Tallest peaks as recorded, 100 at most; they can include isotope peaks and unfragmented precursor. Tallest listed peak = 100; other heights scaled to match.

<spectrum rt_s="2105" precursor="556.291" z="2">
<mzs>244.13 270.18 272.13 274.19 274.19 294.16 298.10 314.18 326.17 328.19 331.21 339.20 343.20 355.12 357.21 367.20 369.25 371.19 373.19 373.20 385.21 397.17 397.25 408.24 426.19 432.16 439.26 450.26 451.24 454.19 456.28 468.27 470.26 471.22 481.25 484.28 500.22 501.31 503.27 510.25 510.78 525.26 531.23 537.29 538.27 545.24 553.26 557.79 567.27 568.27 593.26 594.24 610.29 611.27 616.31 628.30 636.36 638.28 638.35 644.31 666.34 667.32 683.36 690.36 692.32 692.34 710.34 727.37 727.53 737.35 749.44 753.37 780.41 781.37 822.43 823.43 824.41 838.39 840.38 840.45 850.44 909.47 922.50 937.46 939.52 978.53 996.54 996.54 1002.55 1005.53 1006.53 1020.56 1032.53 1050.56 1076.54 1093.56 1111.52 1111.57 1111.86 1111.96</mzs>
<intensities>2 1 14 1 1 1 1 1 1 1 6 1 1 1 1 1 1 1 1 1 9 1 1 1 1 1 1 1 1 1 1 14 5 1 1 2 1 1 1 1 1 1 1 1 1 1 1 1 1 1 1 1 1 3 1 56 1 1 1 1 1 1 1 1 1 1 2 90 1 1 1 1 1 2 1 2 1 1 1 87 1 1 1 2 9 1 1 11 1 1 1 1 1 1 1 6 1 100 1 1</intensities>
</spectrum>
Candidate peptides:
- DGVIVC(cam)HGVR: 0.99
Molecular formula: C46H78N16O14S; Intensity explained: 93%; Backbone bonds with an ion: 9 of 9; From protein: Cyanophage baseplate Pam3 plug gp18 domain-containing protein (A0A6M4B9Y7); Residues: 41-50; Observed mass: 1110.567 Da
What each peak is:
m/z 1111.57: precursor
m/z 727.37: y6
m/z 840.45: y7
m/z 628.30: y5
m/z 468.27: y4
m/z 272.13: b3
m/z 996.54: y9
m/z 385.21: b4
m/z 939.52: y8
m/z 331.21: y3
m/z 470.26: y8^2+
m/z 611.27: y5-NH3
m/z 710.34: y6-NH3
m/z 484.28: b5
m/z 823.43: y7-NH3
m/z 244.13: a3
m/z 937.46: b9
m/z 781.37: b7
m/z 838.39: b8
m/z 357.21: a4
m/z 644.31: b6
m/z 456.28: a5
m/z 753.37: a7
m/z 451.24: y4-NH3
m/z 454.19: internal VC(cam)HG
m/z 397.17: internal VC(cam)H
m/z 298.10: internal C(cam)H
m/z 355.12: internal C(cam)HG
m/z 373.19: internal IVC(cam)
m/z 270.18: internal GVI
m/z 367.20: b4-H2O
m/z 274.19: y2
m/z 616.31: a6
m/z 510.25: internal IVC(cam)H
m/z 369.25: internal GVIV
m/z 909.47: a9
m/z 314.18: y3-NH3
m/z 922.50: y8-NH3
m/z 294.16: internal HGV
m/z 450.26: y4-H2O

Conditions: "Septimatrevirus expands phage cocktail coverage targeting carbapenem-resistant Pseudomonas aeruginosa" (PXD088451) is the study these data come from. The enzyme used for digestion was trypsin. The instrument in this experiment was timsTOF HT.